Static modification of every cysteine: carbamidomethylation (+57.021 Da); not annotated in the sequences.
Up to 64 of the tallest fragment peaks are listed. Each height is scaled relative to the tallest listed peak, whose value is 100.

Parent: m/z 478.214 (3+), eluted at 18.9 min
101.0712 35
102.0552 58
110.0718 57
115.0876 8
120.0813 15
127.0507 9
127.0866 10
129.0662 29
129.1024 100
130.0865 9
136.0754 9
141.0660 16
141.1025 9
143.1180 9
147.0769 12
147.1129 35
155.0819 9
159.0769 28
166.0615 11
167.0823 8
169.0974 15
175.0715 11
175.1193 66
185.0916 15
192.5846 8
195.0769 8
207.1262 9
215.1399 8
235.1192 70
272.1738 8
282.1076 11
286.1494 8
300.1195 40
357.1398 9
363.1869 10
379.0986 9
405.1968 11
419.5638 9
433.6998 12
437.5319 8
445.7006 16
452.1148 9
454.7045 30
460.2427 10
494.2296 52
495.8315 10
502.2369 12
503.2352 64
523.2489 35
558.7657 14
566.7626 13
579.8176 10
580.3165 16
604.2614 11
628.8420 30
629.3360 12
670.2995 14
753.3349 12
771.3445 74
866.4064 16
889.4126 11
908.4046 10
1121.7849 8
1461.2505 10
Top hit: AGPSDPHTTYACR (confidence 99%)
Cleavages seen: 7 of 12
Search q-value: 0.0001
Taxon: Toxoplasma gondii
Precursor neutral mass: 1431.620 Da
Fragment annotation: 101.07 -> a2, 110.07 -> H immonium, 129.07 -> b2, 136.08 -> Y immonium, 175.12 -> y1, 282.11 -> int PSD-H2O, 300.12 -> int PSD, 357.14 -> int GPSD, 445.70 -> y7-H2O^2, 454.70 -> y7^2, 494.23 -> y8-H2O^2, 503.24 -> y8^2, 604.26 -> y10^2, 670.30 -> y5, 753.33 -> y6-H2O, 771.34 -> y6, 908.40 -> y7

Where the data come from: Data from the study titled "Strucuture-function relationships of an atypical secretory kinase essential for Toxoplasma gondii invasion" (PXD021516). The sample comes from Toxoplasma gondii GT1. Enzyme: trypsin. Spectra were acquired on Q Exactive Plus.